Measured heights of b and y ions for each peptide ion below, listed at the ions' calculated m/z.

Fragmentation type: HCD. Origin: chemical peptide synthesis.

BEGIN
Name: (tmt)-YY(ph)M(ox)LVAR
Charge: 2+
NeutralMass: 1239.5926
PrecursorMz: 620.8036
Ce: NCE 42
M/Z | RelativeIntensity | annotation
--- | --- | ---
175.119 | 999 | y1
246.156 | 380 | y2
345.224 | 130 | y3
393.234 | 310 | b1
458.309 | 130 | y4
636.263 | 360 | b2
783.299 | 120 | b3
896.383 | 50 | b4
995.451 | 10 | b5
END

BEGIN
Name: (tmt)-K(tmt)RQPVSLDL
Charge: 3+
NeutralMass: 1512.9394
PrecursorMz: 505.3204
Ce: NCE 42
M/Z | RelativeIntensity | annotation
--- | --- | ---
132.102 | 706 | y1
247.129 | 453 | y2
294.218 | 40 | b1 2+
372.268 | 400 | b2 2+
436.298 | 253 | b3 2+
484.824 | 200 | b4 2+
534.358 | 466 | b5 2+
577.874 | 999 | b6 2+
587.428 | 53 | b1
634.416 | 107 | b7 2+
691.930 | 360 | b8 2+
743.529 | 13 | b2
1154.741 | 40 | b6
END

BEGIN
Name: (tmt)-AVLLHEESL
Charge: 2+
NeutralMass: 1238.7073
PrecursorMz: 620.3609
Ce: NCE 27
M/Z | RelativeIntensity | annotation
--- | --- | ---
110.071 | 50 | imm(H)
132.102 | 20 | y1
219.134 | 60 | y2
348.177 | 20 | y3
382.255 | 210 | b5 2+
446.776 | 519 | b6 2+
477.219 | 40 | y4
511.298 | 999 | b7 2+
513.360 | 60 | b3
554.814 | 679 | b8 2+
614.278 | 80 | y5
626.444 | 240 | b4
727.362 | 20 | y6
763.503 | 150 | b5
892.545 | 30 | b6
END

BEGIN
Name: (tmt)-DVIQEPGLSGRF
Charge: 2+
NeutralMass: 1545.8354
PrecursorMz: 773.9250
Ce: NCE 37
M/Z | RelativeIntensity | annotation
--- | --- | ---
166.086 | 30 | y1
322.187 | 10 | y2
345.197 | 599 | b1
379.209 | 50 | y3
444.266 | 480 | b2
466.241 | 60 | y4
552.296 | 10 | y10 2+
557.350 | 400 | b3
579.325 | 30 | y5
636.346 | 30 | y6
685.408 | 480 | b4
691.385 | 120 | b11 2+
733.399 | 999 | y7
814.451 | 709 | b5
862.442 | 160 | y8
911.504 | 20 | b6
968.525 | 180 | b7
990.500 | 230 | y9
1081.609 | 60 | b8
1103.584 | 240 | y10
1168.641 | 30 | b9
1202.653 | 360 | y11
1225.663 | 30 | b10
END

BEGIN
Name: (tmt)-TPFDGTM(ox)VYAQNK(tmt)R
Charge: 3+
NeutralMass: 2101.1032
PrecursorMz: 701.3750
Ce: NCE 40
M/Z | RelativeIntensity | annotation
--- | --- | ---
175.119 | 549 | y1
266.692 | 40 | y2 2+
323.714 | 50 | y3 2+
331.218 | 999 | b1
387.743 | 30 | y4 2+
423.261 | 110 | y5 2+
504.793 | 130 | y6 2+
532.377 | 70 | y2
554.327 | 140 | y7 2+
575.339 | 170 | b3
646.420 | 80 | y3
690.366 | 539 | b4
706.880 | 40 | y10 2+
747.387 | 220 | b5
774.478 | 100 | y4
845.515 | 290 | y5
848.435 | 220 | b6
995.471 | 60 | b7
1008.579 | 370 | y6
1107.647 | 130 | y7
END

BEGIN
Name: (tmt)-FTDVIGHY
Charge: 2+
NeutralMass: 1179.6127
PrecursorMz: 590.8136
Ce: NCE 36
M/Z | RelativeIntensity | annotation
--- | --- | ---
319.140 | 240 | y2
376.162 | 130 | y3
377.239 | 70 | b1
478.286 | 50 | b2
489.246 | 30 | y4
500.277 | 40 | b7 2+
588.314 | 20 | y5
593.313 | 999 | b3
692.382 | 759 | b4
805.466 | 370 | b5
862.487 | 859 | b6
END

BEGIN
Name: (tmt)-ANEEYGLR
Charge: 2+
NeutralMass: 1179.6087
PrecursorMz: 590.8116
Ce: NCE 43
M/Z | RelativeIntensity | annotation
--- | --- | ---
175.119 | 999 | y1
288.203 | 50 | y2
301.207 | 200 | b1
345.224 | 110 | y3
415.250 | 200 | b2
508.288 | 440 | y4
544.293 | 470 | b3
637.330 | 190 | y5
673.335 | 709 | b4
766.373 | 30 | y6
836.399 | 190 | b5
880.416 | 100 | y7
893.420 | 380 | b6
END

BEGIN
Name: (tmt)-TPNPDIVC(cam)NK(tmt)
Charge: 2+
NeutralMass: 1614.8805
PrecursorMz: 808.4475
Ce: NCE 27
M/Z | RelativeIntensity | annotation
--- | --- | ---
331.218 | 989 | b1
376.276 | 110 | y1
490.319 | 100 | y2
537.794 | 140 | y7 2+
542.314 | 220 | b3
594.816 | 30 | y8 2+
639.366 | 10 | b4
643.342 | 370 | y9 2+
650.349 | 260 | y3
749.418 | 190 | y4
754.393 | 290 | b5
862.502 | 310 | y5
867.477 | 90 | b6
966.546 | 100 | b7
977.529 | 30 | y6
1074.582 | 340 | y7
1126.576 | 30 | b8
1188.624 | 40 | y8
1240.619 | 50 | b9
1285.677 | 999 | y9
END

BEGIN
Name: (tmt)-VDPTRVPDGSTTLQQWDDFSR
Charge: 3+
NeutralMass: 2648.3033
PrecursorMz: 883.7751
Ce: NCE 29
M/Z | RelativeIntensity | annotation
--- | --- | ---
175.119 | 130 | y1
262.151 | 40 | y2
329.239 | 130 | b1
399.737 | 130 | b5 2+
409.219 | 340 | y3
444.266 | 999 | b2
449.271 | 40 | b6 2+
524.246 | 290 | y4
541.318 | 20 | b3
555.311 | 709 | b8 2+
583.822 | 20 | b9 2+
627.338 | 30 | b10 2+
639.273 | 70 | y5
642.366 | 20 | b4
677.862 | 20 | b11 2+
728.386 | 100 | b12 2+
784.928 | 70 | b13 2+
798.467 | 30 | b5
825.353 | 80 | y6
848.957 | 120 | b14 2+
912.986 | 100 | b15 2+
953.411 | 90 | y7
1055.003 | 30 | y18 2+
1063.539 | 130 | b17 2+
1081.470 | 120 | y8
1103.530 | 749 | y19 2+
1121.053 | 130 | b18 2+
1161.043 | 50 | y20 2+
1194.554 | 70 | y9
1238.103 | 30 | b20 2+
1295.601 | 50 | y10
1396.649 | 30 | y11
1540.703 | 400 | y13
1752.782 | 60 | y15
END

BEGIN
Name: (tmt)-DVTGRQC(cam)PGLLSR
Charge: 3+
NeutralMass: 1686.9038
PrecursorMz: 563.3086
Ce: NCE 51
M/Z | RelativeIntensity | annotation
--- | --- | ---
175.119 | 809 | y1
262.151 | 190 | y2
321.700 | 20 | y6 2+
345.197 | 999 | b1
375.235 | 130 | y3
379.722 | 160 | b5 2+
443.751 | 70 | b6 2+
444.266 | 470 | b2
488.319 | 80 | y4
523.766 | 140 | b7 2+
545.313 | 430 | b3
572.293 | 50 | b8 2+
600.803 | 200 | b9 2+
602.335 | 240 | b4
622.830 | 10 | y11 2+
642.393 | 519 | y6
672.364 | 40 | y12 2+
758.436 | 90 | b5
802.424 | 130 | y7
886.494 | 10 | b6
930.483 | 80 | y8
1200.599 | 20 | b9
END

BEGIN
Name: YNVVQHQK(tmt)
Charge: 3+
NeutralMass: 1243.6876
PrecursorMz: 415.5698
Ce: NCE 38
M/Z | RelativeIntensity | annotation
--- | --- | ---
278.114 | 270 | b2
321.200 | 679 | y3 2+
376.276 | 739 | y1
385.230 | 50 | y4 2+
434.764 | 150 | y5 2+
484.298 | 70 | y6 2+
504.334 | 999 | y2
541.319 | 40 | y7 2+
641.393 | 460 | y3
769.452 | 110 | y4
868.520 | 40 | y5
END

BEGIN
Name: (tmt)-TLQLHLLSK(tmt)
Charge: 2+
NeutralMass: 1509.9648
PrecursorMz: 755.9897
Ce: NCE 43
M/Z | RelativeIntensity | annotation
--- | --- | ---
331.218 | 420 | b1
376.276 | 360 | y1
411.755 | 50 | b5 2+
444.302 | 450 | b2
463.308 | 430 | y2
572.361 | 999 | b3
576.392 | 420 | y3
685.445 | 420 | b4
689.476 | 330 | y4
822.503 | 420 | b5
826.535 | 210 | y5
935.588 | 130 | b6
939.619 | 120 | y6
1048.672 | 50 | b7
END